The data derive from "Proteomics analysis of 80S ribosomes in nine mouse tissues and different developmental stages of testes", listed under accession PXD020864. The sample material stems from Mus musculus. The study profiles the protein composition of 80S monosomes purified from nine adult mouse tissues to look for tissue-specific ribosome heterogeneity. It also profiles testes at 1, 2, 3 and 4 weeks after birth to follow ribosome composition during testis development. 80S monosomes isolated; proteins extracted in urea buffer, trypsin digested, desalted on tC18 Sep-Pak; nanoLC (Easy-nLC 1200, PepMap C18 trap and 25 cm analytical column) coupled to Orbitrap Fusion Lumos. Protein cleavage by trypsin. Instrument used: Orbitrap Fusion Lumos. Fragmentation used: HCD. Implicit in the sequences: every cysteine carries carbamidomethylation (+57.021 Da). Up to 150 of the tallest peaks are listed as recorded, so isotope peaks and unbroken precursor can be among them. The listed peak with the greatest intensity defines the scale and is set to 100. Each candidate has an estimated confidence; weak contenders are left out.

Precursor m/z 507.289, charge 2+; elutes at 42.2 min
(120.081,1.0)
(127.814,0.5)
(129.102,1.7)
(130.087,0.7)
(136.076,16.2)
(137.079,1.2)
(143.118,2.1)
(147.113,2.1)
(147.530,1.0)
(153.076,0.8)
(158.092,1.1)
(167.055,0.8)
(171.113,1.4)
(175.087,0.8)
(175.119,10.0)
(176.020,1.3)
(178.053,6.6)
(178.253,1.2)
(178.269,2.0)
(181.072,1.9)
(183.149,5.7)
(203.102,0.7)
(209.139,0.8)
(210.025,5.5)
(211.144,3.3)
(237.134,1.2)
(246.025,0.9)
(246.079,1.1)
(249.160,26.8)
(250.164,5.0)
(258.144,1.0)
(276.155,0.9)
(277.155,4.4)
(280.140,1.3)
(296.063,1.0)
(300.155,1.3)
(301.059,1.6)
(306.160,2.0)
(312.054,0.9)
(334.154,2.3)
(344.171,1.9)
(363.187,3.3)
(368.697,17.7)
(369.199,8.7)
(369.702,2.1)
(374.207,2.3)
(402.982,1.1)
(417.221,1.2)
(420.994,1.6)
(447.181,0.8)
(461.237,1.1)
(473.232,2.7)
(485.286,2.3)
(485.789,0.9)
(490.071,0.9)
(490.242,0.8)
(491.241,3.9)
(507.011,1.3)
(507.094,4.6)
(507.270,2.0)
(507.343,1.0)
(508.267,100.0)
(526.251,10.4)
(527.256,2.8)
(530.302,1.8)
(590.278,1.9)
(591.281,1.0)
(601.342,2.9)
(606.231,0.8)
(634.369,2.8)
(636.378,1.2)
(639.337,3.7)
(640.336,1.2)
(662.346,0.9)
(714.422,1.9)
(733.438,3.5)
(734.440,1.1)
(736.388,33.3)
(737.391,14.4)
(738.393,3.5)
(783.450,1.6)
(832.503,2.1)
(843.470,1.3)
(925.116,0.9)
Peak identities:
- 175.12: y1 +R
- 417.22: y3 +NQ
- 530.30: y4 +I
- 601.34: y5 +A
- 714.42: y6 +I
- 843.47: y7 +E
- 171.11: b2 +GL
- 300.16: b3 +E
- 158.09: y1-NH3
- 143.12: a2
Candidates:
1. GLEIAINQR | 90%
Modifications: none | Formula: C43H76N14O14 | Explained intensity: 7% | Backbone bonds with an ion: 6 of 8 | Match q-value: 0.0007 | Order not fixed by the main ion series: G1-L2, N7-Q8
Likely co-fragmented peptide: YLPIYSEK, 2+, precursor 506.77. Ions: y1 147.11, y2 276.16, b2 277.16, y3 363.19, b3 374.21, y4 526.25, y5 639.34, y6 736.39, b6 737.39